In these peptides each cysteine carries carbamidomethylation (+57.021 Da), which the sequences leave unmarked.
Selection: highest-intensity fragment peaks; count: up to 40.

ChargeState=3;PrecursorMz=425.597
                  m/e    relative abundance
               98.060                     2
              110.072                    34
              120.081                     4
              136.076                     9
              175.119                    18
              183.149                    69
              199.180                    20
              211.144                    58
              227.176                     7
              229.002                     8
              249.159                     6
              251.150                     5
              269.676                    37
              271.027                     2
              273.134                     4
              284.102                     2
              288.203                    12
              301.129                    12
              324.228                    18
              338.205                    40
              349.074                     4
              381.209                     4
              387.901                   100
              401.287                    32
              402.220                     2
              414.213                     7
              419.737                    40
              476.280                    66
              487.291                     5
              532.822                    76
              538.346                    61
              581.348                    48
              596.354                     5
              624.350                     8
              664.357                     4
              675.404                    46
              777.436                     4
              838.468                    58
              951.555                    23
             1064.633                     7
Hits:
1. LPLIYHHLLR, probability 99%
Share of listed intensity explained: 95%
Bond coverage: 9 of 9
Observed mass: 1273.769 Da
Fragment ions:
  110.072 H immonium
  136.076 Y immonium
  175.119 y1
  183.149 a2
  199.180 internal LI-CO
  211.144 b2
  227.176 internal LI
  251.150 internal HL
  269.676 y4^2
  273.134 internal YH-CO
  288.203 y2
  301.129 internal YH
  324.228 b3
  338.205 y5^2
  387.901 y9^3
  401.287 y3
  414.213 internal IYH
  419.737 y6^2
  476.280 y7^2
  487.291 internal PLIY
  532.822 y8^2
  538.346 y4
  581.348 y9^2
  624.350 internal PLIYH
  675.404 y5
  838.468 y6
  951.555 y7
  1064.633 y8

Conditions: The sample was obtained from Homo sapiens. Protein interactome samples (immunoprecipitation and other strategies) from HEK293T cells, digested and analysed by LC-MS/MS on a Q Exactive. The sample: strain: HEK293T; material: cells. Peptide fragmentation: HCD.